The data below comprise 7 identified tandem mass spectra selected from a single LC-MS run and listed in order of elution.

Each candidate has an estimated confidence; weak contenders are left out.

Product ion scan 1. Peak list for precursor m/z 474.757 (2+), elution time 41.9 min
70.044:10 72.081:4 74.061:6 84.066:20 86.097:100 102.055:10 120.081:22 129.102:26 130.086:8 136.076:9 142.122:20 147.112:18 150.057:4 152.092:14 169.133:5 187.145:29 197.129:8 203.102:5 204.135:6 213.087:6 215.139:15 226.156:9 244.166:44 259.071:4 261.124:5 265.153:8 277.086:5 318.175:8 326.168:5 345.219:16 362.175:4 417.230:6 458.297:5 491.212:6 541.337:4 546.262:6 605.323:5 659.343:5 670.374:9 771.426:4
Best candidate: LTEM(ox)ITPK - very strong, 99%
Identified fragments: 86.097 -> L/I immonium, 244.166 -> y(2), 187.145 -> a(2), 129.102 -> y(1)-H2O, 147.112 -> y(1), 345.219 -> y(3), 215.139 -> b(2), 102.055 -> E immonium, 226.156 -> y(2)-H2O, 670.374 -> y(6)-CH4SO, 130.086 -> y(1)-NH3, 197.129 -> b(2)-H2O, 74.061 -> T immonium, 491.212 -> b(4), 277.086 -> int EM(ox), 605.323 -> y(5), 261.124 -> int M(ox)I, 326.168 -> b(3)-H2O, 458.297 -> y(4), 362.175 -> int M(ox)IT, 541.337 -> y(5)-CH4SO, 771.426 -> y(7)-CH4SO

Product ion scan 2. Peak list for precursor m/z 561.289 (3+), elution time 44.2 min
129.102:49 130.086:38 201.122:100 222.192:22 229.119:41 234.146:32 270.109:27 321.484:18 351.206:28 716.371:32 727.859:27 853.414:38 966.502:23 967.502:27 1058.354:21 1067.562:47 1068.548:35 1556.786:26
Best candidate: VEGTEVTLHRPNDSK - strong, 90%
Identified fragments: 201.122 -> a(2), 129.102 -> y(1)-H2O, 1067.562 -> y(9), 229.119 -> b(2), 130.086 -> y(1)-NH3, 234.146 -> y(2), 716.371 -> y(6), 967.502 -> b(9) 13C, 966.502 -> b(9)

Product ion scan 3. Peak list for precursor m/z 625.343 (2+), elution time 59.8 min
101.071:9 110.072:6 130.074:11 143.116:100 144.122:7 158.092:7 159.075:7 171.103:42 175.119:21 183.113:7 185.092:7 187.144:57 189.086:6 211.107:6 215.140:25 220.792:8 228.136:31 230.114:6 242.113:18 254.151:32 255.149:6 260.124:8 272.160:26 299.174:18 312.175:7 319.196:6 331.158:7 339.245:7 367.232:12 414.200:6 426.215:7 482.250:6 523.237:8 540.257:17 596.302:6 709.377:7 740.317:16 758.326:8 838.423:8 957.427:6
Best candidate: LNAIELNYTAK - strong, 90%
Identified fragments: 228.136 -> b(2), 299.174 -> b(3), 838.423 -> y(7), 709.377 -> y(6), 319.196 -> y(3), 211.107 -> b(2)-NH3, 596.302 -> y(5)

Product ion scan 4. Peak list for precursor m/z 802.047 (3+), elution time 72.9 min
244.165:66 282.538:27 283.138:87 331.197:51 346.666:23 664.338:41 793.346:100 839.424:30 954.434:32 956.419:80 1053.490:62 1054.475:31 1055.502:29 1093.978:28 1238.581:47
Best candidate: HQGVNQEYPANIVDYMDVSPK - strong, 90%
Identified fragments: 793.346 -> b(7), 283.138 -> int PAN, 956.419 -> b(8), 244.165 -> y(2), 1053.490 -> b(9), 331.197 -> y(3), 954.434 -> y(8)

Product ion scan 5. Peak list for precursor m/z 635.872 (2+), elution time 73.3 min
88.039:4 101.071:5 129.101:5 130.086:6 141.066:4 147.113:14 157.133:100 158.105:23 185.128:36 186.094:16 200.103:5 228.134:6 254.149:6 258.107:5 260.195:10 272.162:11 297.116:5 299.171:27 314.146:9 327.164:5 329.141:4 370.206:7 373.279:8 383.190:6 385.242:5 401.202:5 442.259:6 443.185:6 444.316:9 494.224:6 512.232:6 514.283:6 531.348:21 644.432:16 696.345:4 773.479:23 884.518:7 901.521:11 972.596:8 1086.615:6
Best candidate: AINAQEISALIK - very strong, 99%
Identified fragments: 157.133 -> a(2), 185.128 -> b(2), 299.171 -> b(3), 773.479 -> y(7), 531.348 -> y(5), 644.432 -> y(6), 147.113 -> y(1), 901.521 -> y(8), 272.162 -> int ISA, 260.195 -> y(2), 444.316 -> y(4), 314.146 -> int NAQ, 373.279 -> y(3), 884.518 -> y(8)-NH3, 370.206 -> b(4), 442.259 -> y(8)-H2O++, 1086.615 -> y(10), 130.086 -> y(1)-NH3, 443.185 -> int NAQE, 228.134 -> int IN, 254.149 -> int ISA-H2O, 258.107 -> int QE, 401.202 -> int EISA, 129.101 -> y(1)-H2O, 101.071 -> Q immonium, 200.103 -> int AQ, 385.242 -> int ISAL

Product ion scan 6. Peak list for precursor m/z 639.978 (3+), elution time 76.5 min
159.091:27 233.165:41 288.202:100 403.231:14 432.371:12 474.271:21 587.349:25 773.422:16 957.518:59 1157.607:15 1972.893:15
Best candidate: LFSEM(ox)HAEPSWLADLR - strong, 90%
Identified fragments: 288.202 -> y(2), 957.518 -> y(8), 233.165 -> a(2), 159.091 -> W immonium, 587.349 -> y(5), 474.271 -> y(4), 773.422 -> y(6), 1157.607 -> y(10), 403.231 -> y(3)

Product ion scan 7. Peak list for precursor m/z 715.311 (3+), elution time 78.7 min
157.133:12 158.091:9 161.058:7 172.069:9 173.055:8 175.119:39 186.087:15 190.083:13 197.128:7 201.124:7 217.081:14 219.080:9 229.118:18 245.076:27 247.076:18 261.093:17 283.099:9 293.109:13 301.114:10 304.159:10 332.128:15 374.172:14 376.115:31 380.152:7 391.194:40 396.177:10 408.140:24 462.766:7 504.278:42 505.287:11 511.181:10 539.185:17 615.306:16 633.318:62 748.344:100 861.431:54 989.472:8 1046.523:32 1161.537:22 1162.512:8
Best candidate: MDEYMEALDGQLDEISER - very strong, 99%
Identified fragments: 748.344 -> y(6), 633.318 -> y(5), 861.431 -> y(7), 504.278 -> y(4), 391.194 -> y(3), 175.119 -> y(1), 1046.523 -> y(9), 376.115 -> b(3), 245.076 -> int DE, 408.140 -> int DEY, 1161.537 -> y(10), 247.076 -> b(2), 229.118 -> int LD, 539.185 -> b(4), 261.093 -> int ME, 615.306 -> y(5)-H2O, 186.087 -> int GQ, 332.128 -> int MEA, 374.172 -> y(3)-NH3, 217.081 -> int SE, 304.159 -> y(2), 301.114 -> int DGQ, 219.080 -> a(2), 158.091 -> y(1)-NH3, 989.472 -> y(8), 173.055 -> int DG, 201.124 -> int IS

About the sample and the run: Organisms in this study: Streptococcus pneumoniae TIGR4 and Streptococcus pneumoniae D39. Sample conditions: strain: D39; genotype: wild type; material: cell lysate; extract: size-exclusion fractions 4-5, >10 kDa, SDS-PAGE band. Enzymatic digestion was performed using trypsin. Acquired on Q Exactive HF.